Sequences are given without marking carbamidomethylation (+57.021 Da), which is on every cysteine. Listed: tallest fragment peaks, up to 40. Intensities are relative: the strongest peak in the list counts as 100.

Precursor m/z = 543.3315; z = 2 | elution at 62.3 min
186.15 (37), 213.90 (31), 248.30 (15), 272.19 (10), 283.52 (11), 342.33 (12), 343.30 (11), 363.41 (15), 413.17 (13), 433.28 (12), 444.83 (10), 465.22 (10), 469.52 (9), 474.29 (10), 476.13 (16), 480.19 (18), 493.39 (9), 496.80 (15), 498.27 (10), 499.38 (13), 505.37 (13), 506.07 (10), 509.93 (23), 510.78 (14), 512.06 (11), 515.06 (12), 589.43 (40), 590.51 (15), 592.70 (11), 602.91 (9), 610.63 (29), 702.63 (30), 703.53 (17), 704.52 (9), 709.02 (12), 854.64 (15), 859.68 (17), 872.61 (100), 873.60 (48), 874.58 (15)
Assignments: 186.15 a2, 213.90 b2, 248.30 y2, 363.41 y3, 476.13 y4, 589.43 y5, 590.51 y5 13C, 610.63 b6, 702.63 y6, 703.53 y6 13C, 854.64 y8-H2O, 872.61 y8, 873.60 y8 13C
Candidate sequences: {"NVGLLLIDTK": "confident"}
Monoisotopic mass: 1084.6492 Da
Matched intensity: 55%
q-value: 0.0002
Measured neutral mass: 1084.648 Da
Order taken from the database: N1-V2, G3-L4, T9-K10

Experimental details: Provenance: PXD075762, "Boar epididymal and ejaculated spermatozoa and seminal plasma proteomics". The analysed material came from Sus scrofa domesticus. The sample was digested using trypsin. Instrument used: LTQ Orbitrap Velos. Fragmentation used: CID. Fragment m/z values are accurate only to about 0.5.